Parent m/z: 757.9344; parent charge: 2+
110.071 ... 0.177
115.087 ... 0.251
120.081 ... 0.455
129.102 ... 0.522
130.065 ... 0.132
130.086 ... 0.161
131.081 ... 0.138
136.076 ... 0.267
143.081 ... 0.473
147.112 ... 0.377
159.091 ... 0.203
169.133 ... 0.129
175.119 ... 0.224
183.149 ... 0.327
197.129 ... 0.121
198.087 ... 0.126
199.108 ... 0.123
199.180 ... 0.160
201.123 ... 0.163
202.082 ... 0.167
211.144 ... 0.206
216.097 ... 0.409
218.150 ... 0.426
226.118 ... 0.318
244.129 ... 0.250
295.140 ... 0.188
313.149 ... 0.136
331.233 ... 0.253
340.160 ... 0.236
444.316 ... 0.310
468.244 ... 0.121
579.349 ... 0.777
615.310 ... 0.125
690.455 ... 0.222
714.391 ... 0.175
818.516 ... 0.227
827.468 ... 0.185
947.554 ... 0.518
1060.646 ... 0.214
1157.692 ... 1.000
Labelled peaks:
y10	1157.692
y10²⁺	579.349
y1-H2O	129.102
y8	947.554
b2	143.081
immonium F	120.081
y2	218.150
int. TN	216.097
y1	147.112
int. PL-CO	183.149
b3-H2O	226.118
y4	444.316
y3	331.233
a2	115.087
b3	244.129
b4-H2O	340.160
y7	818.516
y6	690.455
y9	1060.646
int. PL	211.144
int. TNP-H2O	295.140
y2-NH3	201.123
y1-NH3	130.086
int. TNP	313.149
int. TN-H2O	198.087
int. PLEQF	615.310
int. PLEQ	468.244
Candidates:
1. AATNPLEQFVLLAK | 0.99
Theoretical neutral mass: 1513.8504 Da
Error: +2.5 ppm
Explained intensity: 80%
Stretches of unproven order: F9-V10

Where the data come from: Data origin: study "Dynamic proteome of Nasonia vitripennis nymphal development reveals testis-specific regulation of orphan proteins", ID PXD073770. Organism: Nasonia vitripennis. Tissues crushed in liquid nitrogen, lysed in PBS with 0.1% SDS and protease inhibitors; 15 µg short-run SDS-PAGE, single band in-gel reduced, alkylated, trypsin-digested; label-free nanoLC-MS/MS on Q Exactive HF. Proteins were cut into peptides with trypsin. Instrument for these spectra: Q Exactive HF.